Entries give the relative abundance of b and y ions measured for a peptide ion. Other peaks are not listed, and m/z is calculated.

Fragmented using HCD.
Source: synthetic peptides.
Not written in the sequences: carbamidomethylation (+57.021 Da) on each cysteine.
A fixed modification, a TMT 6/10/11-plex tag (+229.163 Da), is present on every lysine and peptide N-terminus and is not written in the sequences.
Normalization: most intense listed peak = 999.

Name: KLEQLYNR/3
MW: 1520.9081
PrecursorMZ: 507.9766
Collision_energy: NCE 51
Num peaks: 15
175.1190 879 y1+
289.1619 130 y2+
294.2177 340 b1++
350.7597 250 b2++
415.2810 999 b3++
452.2252 150 y3+
479.3103 280 b4++
535.8524 10 b5++
565.3093 90 y4+
587.4281 120 b1+
693.3679 120 y5+
822.4105 50 y6+
829.5547 80 b3+
935.4945 50 y7+
957.6133 20 b4+

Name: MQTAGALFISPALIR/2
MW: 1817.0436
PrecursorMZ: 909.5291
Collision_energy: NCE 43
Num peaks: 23
175.1190 879 y1+
288.2030 130 y2+
361.2107 889 b1+
401.2871 70 y3+
472.3242 50 y4+
489.2693 719 b2+
569.3770 310 y5+
590.3170 340 b3+
656.4090 160 y6+
661.3541 240 b4+
718.3755 480 b5+
769.4930 120 y7+
789.4127 999 b6+
902.4967 739 b7+
916.5615 120 y8+
1029.6455 90 y9+
1049.5651 350 b8+
1100.6826 80 y10+
1157.7041 200 y11+
1162.6492 90 b9+
1228.7412 170 y12+
1329.7889 170 y13+
1457.8475 90 y14+

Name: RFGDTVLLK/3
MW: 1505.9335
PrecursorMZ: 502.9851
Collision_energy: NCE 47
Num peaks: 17
193.6393 70 b1++
295.6842 40 b3++
353.1977 999 b4++
376.2757 569 y1+
386.2713 70 b1+
403.7216 170 b5++
453.2558 70 b6++
489.3598 420 y2+
509.7978 30 b7++
590.3612 40 b3+
602.4438 170 y3+
701.5123 20 y4+
705.3881 240 b4+
802.5599 20 y5+
806.4358 70 b5+
905.5042 40 b6+
1018.5883 20 b7+

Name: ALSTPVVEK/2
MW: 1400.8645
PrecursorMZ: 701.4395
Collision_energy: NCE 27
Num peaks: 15
301.2073 370 b1+
376.2757 370 y1+
400.7576 70 y5++
414.2914 480 b2+
501.3234 300 b3+
505.3183 180 y2+
602.3711 789 b4+
604.3867 140 y3+
798.4922 130 b6+
800.5079 999 y5+
897.5607 130 b7+
901.5556 170 y6+
988.5876 340 y7+
1026.6033 250 b8+
1101.6716 240 y8+

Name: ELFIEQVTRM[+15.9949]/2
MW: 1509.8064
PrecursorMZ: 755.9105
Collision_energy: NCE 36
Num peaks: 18
166.0532 89 y1+
322.1544 30 y2+
359.2128 999 b1+
423.2020 30 y3+
472.2969 552 b2+
522.2704 15 y4+
619.3653 656 b3+
650.3290 75 y5+
673.3875 432 b9++
732.4493 567 b4+
779.3716 45 y6+
861.4919 447 b5+
892.4557 45 y7+
989.5505 328 b6+
1039.5240 45 y8+
1088.6189 373 b7+
1152.6082 45 y9+
1189.6666 89 b8+

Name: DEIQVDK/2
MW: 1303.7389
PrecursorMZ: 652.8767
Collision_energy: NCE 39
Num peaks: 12
345.1971 480 b1+
376.2757 999 y1+
474.2397 689 b2+
491.3027 260 y2+
587.3238 310 b3+
590.3711 210 y3+
715.3824 380 b4+
718.4297 190 y4+
814.4508 140 b5+
831.5137 120 y5+
929.4777 260 b6+
960.5563 90 y6+

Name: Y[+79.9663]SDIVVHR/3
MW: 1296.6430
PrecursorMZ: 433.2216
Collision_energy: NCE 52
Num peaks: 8
156.5926 50 y2++
175.1190 999 y1+
312.1779 260 y2+
411.2463 280 y3+
473.1999 490 b1+
510.3147 90 y4+
560.2319 150 b2+
675.2589 659 b3+

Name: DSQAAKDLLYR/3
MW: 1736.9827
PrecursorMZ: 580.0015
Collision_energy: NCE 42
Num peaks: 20
175.1190 609 y1+
338.1823 90 y2+
345.1971 250 b1+
432.2292 100 b2+
451.2664 70 y3+
518.8213 10 y6++
530.3136 90 b6++
554.3398 30 y7++
560.2878 200 b3+
564.3504 539 y4+
587.8270 999 b7++
589.8584 40 y8++
631.3249 150 b4+
644.3691 200 b8++
653.8876 20 y9++
679.3774 50 y5+
697.4037 120 y10++
700.9111 60 b9++
702.3620 80 b5+
782.4427 70 b10++